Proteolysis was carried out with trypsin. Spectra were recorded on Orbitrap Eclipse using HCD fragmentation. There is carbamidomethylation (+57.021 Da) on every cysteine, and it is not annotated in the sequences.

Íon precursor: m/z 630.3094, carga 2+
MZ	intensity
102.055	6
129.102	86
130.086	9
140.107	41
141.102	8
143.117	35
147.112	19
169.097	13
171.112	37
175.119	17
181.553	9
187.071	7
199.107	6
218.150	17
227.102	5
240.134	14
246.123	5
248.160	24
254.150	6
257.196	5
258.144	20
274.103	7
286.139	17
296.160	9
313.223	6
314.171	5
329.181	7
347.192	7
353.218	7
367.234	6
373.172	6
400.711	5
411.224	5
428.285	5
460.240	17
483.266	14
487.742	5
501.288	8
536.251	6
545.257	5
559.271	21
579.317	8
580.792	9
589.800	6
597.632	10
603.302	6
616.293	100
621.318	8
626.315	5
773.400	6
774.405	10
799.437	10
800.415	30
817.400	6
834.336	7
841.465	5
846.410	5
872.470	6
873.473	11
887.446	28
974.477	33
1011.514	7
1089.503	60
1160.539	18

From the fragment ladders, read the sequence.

The precursor, m/z 630.3094 with charge state 2+, has neutral mass 1258.604 Da.

y series, read from the C-terminus, starting from water plus a proton (19.018):
y1 147.112: +128.094 = K
y2 218.150: +71.038 = A
y3 347.192: +129.042 = E
y5 559.271: +212.079 = a gap consistent with D + P
y6 616.293: +57.022 = G
y(n) 800.415: +184.122 = a gap consistent with A + L/I
y(n) 887.446: +87.031 = S
y(n) 974.477: +87.031 = S
y(n) 1089.503: +115.026 = D
y(n) 1160.539: +71.036 = A
Last y -> MH+ (whole peptide): 99.07 = V

Start at 1.007 (a proton) and follow the b series from the N-terminus:
b2 171.112: +170.105 = a gap consistent with A + V, or G + L/I
b3 286.139: +115.027 = D
b4 373.172: +87.033 = S

The steps fix VADSS[gap 184.122]G[gap 212.079]EAK, where a mass stands for residues that they leave open.

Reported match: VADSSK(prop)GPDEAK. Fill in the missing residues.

- K(prop): calculated 184.121, observed 184.122
- PD: calculated 212.080, observed 212.079
Peptide mass: 1258.604 Da (calculated).

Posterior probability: 90%
Annotated peaks:
imm E 102.055
y1-H2O 129.102
y1-NH3 130.086
a2 143.117
y1 147.112
b2 171.112
int AD 187.071
y2 218.150
a3 258.144
int ADS 274.103
b3 286.139
y3-H2O 329.181
y3 347.192
b4 373.172
y7++ 400.711
y9++ 487.742
y10-H2O++ 536.251
y10++ 545.257
y5 559.271
y6 616.293
b6-H2O 626.315
y7 800.415
y8 887.446
y9 974.477
y10 1089.503
y11 1160.539